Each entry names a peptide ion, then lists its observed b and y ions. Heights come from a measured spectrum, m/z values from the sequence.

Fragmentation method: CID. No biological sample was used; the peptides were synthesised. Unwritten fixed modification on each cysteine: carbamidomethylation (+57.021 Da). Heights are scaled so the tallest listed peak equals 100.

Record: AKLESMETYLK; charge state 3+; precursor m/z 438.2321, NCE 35
130.6021 | 8% (y2++); 147.1128 | 21% (y1); 200.1394 | 21% (b2); 260.1969 | 17% (y2);
262.6576 | 17% (y4++); 265.1526 | 12% (b5++); 313.2234 | 8% (b3); 327.1789 | 21% (y5++);
330.6729 | 50% (b6++); 392.6991 | 21% (y6++); 395.1942 | 67% (b7++); 423.2602 | 50% (y3);
442.2660 | 8% (b4); 500.7364 | 8% (y8++); 524.3079 | 88% (y4); 527.2497 | 42% (b9++);
529.2980 | 42% (b5); 557.2784 | 33% (y9++); 583.7917 | 12% (b10++); 621.3259 | 8% (y10++);
653.3505 | 100% (y5); 660.3385 | 29% (b6); 789.3811 | 8% (b7)

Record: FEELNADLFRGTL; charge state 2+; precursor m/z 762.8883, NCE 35
233.1496 | 1% (y2); 277.1183 | 22% (b2); 290.1711 | 5% (y3); 353.7159 | 3% (y6++);
406.1609 | 32% (b3); 411.2294 | 2% (y7++); 446.2722 | 51% (y4); 446.7480 | 10% (y8++);
503.7694 | 4% (y9++); 519.2449 | 26% (b4); 560.3115 | 5% (y10++); 593.3406 | 74% (y5);
618.3064 | 26% (b10++); 624.8328 | 18% (y11++); 633.2878 | 22% (b5); 646.8171 | 17% (b11++);
689.3541 | 23% (y12++); 697.3409 | 96% (b12++); 704.3250 | 40% (b6); 706.4246 | 79% (y6);
819.3519 | 27% (b7); 821.4516 | 91% (y7); 892.4887 | 74% (y8); 932.4360 | 25% (b8);
1006.5316 | 100% (y9); 1079.5044 | 27% (b9); 1119.6157 | 38% (y10); 1235.6055 | 36% (b10);
1248.6583 | 33% (y11); 1292.6270 | 10% (b11); 1377.7009 | 1% (y12); 1393.6747 | 3% (b12)

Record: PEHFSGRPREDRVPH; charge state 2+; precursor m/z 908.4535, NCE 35
352.1979 | 1% (y3); 508.2990 | 38% (y4); 511.2299 | 1% (b4); 597.2941 | 3% (b10++);
598.2620 | 1% (b5); 623.3260 | 35% (y5); 655.2834 | 11% (b6); 726.8763 | 5% (y12++);
732.8582 | 10% (b12++); 752.3686 | 10% (y6); 782.3924 | 13% (b13++); 795.4058 | 45% (y13++);
811.3846 | 12% (b7); 830.9188 | 100% (b14++); 859.9271 | 5% (y14++); 1005.5225 | 8% (y8);
1064.5385 | 49% (b9); 1193.5811 | 17% (b10); 1308.6080 | 37% (b11)

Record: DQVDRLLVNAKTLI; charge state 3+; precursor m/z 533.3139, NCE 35
244.0928 | 23% (b2); 330.2080 | 2% (y6++); 343.1612 | 9% (b3); 364.1903 | 9% (b6++);
379.7422 | 17% (y7++); 420.7323 | 53% (b7++); 436.2842 | 4% (y8++); 470.2665 | 45% (b8++);
545.3657 | 4% (y5); 570.8768 | 6% (y10++); 614.2892 | 2% (b5); 628.3903 | 49% (y11++);
659.4086 | 49% (y6); 677.9245 | 100% (y12++); 727.3734 | 17% (b6); 733.9199 | 4% (b13++);
758.4771 | 53% (y7); 840.4574 | 28% (b7); 871.5612 | 2% (y8); 939.5258 | 17% (b8);
1053.5687 | 11% (b9)

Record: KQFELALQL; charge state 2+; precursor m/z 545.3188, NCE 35
257.1608 | 2% (b2); 260.1605 | 28% (y2); 359.2001 | 7% (b6++); 373.2445 | 19% (y3);
404.2292 | 6% (b3); 415.7422 | 56% (b7++); 444.2816 | 27% (y4); 479.7715 | 100% (b8++);
533.2719 | 15% (b4); 557.3657 | 7% (y5); 646.3559 | 52% (b5); 686.4083 | 4% (y6);
717.3930 | 62% (b6); 830.4771 | 77% (b7); 833.4767 | 4% (y7); 958.5356 | 30% (b8)

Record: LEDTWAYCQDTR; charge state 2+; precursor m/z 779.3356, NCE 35
243.1339 | 3% (b2); 276.1666 | 9% (y2); 358.1609 | 5% (b3); 391.1936 | 4% (y3);
459.2086 | 8% (b4); 519.2521 | 11% (y4); 550.2349 | 3% (y8++); 600.7587 | 3% (y9++);
645.2878 | 22% (b5); 658.2722 | 5% (y10++); 679.2828 | 52% (y5); 716.3250 | 24% (b6);
722.7935 | 2% (y11++); 842.3461 | 90% (y6); 879.3883 | 18% (b7); 913.3832 | 100% (y7);
1039.4189 | 6% (b8); 1099.4625 | 32% (y8); 1167.4775 | 4% (b9); 1200.5103 | 9% (y9);
1282.5045 | 13% (b10); 1315.5372 | 18% (y10); 1383.5521 | 4% (b11)

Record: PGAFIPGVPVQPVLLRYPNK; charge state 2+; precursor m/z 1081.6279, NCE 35
373.1870 | 17% (b4); 486.2711 | 25% (b5); 583.3239 | 2% (b6); 640.3453 | 3% (b7);
677.3729 | 5% (y5); 712.4246 | 11% (y12++); 739.4138 | 25% (b8); 790.4570 | 4% (y6);
838.9960 | 42% (y15++); 895.5380 | 10% (y16++); 903.5411 | 7% (y7); 935.5349 | 3% (b10);
969.0722 | 3% (y17++); 1008.5751 | 5% (b19++); 1033.1014 | 1% (y19++); 1063.5935 | 14% (b11);
1099.6622 | 20% (y9); 1227.7208 | 5% (y10); 1259.7147 | 2% (b13); 1326.7892 | 1% (y11);
1372.7987 | 2% (b14); 1423.8420 | 100% (y12); 1485.8828 | 3% (b15); 1522.9104 | 3% (y13);
1579.9319 | 5% (y14); 1641.9839 | 3% (b16); 1676.9846 | 73% (y15); 1805.0472 | 3% (b17)

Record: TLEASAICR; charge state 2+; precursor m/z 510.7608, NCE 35
344.1816 | 23% (b3); 415.2187 | 23% (b4); 448.2337 | 39% (y3); 460.2369 | 6% (y8++);
502.2508 | 5% (b5); 519.2708 | 31% (y4); 573.2878 | 13% (b6); 606.3028 | 59% (y5);
677.3399 | 68% (y6); 686.3719 | 8% (b7); 806.3825 | 100% (y7); 846.4026 | 5% (b8)

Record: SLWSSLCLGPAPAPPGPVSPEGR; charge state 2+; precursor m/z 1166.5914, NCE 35
458.2358 | 5% (y4); 545.2678 | 7% (y5); 674.3508 | 1% (b6); 741.3890 | 4% (y7);
798.4105 | 5% (y8); 829.9196 | 1% (y17++); 834.3815 | 2% (b7); 886.4616 | 2% (y18++);
895.4632 | 6% (y9); 929.9777 | 9% (y19++); 947.4655 | 7% (b8); 973.4937 | 2% (y20++);
992.5160 | 100% (y10); 1004.4870 | 7% (b9); 1063.5531 | 2% (y11); 1066.5333 | 6% (y21++);
1101.5398 | 2% (b10); 1123.0753 | 2% (y22++); 1160.6058 | 11% (y12); 1172.5769 | 1% (b11);
1231.6429 | 3% (y13); 1328.6957 | 29% (y14); 1340.6667 | 38% (b13); 1385.7172 | 37% (y15);
1437.7195 | 2% (b14); 1498.8013 | 7% (y16); 1591.7937 | 2% (b16); 1658.8319 | 5% (y17);
1787.9149 | 5% (b18); 1874.9469 | 4% (b19)

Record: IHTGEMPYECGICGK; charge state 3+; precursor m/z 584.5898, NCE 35
204.1343 | 7% (y2); 251.1503 | 2% (b2); 267.6389 | 1% (y5++); 335.1549 | 2% (b6++);
347.6542 | 22% (y6++); 364.1649 | 28% (y3); 383.6812 | 17% (b7++); 412.1755 | 19% (y7++);
465.2129 | 21% (b8++); 477.2490 | 9% (y4); 529.7342 | 53% (b9++); 534.2704 | 45% (y5);
538.2620 | 14% (b5); 542.2335 | 100% (y9++); 607.7538 | 6% (y10++); 609.7495 | 38% (b10++);
638.2603 | 11% (b11++); 669.3025 | 61% (b6); 694.3011 | 87% (y6); 700.7858 | 2% (y12++);
751.3096 | 5% (y13++); 766.3552 | 5% (b7); 774.8176 | 44% (b13++); 803.3284 | 5% (b14++);
819.8391 | 1% (y14++); 823.3437 | 39% (y7); 929.4186 | 17% (b8); 986.4070 | 9% (y8);
1058.4612 | 8% (b9); 1083.4598 | 6% (y9)

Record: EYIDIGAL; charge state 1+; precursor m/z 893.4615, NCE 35
373.2445 | 2% (y4); 406.1973 | 2% (b3); 488.2715 | 7% (y5); 521.2242 | 19% (b4);
601.3555 | 7% (y6); 634.3083 | 35% (b5); 691.3297 | 15% (b6); 762.3668 | 100% (b7);
764.4189 | 2% (y7)

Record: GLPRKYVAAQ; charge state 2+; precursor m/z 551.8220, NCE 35
171.1128 | 10% (b2); 218.1135 | 25% (y2); 268.1656 | 3% (b3); 276.6844 | 1% (b5++);
289.1506 | 17% (y3); 340.1923 | 3% (y6++); 358.2161 | 16% (b6++); 388.2191 | 4% (y4);
407.7503 | 6% (b7++); 418.2429 | 1% (y7++); 424.2667 | 10% (b4); 443.2689 | 14% (b8++);
466.7693 | 100% (y8++); 478.7874 | 70% (b9++); 523.3113 | 12% (y9++); 552.3616 | 1% (b5);
679.3774 | 4% (y6); 715.4250 | 30% (b6); 814.4934 | 68% (b7); 835.4785 | 3% (y7);
885.5305 | 64% (b8); 932.5312 | 23% (y8); 956.5676 | 96% (b9)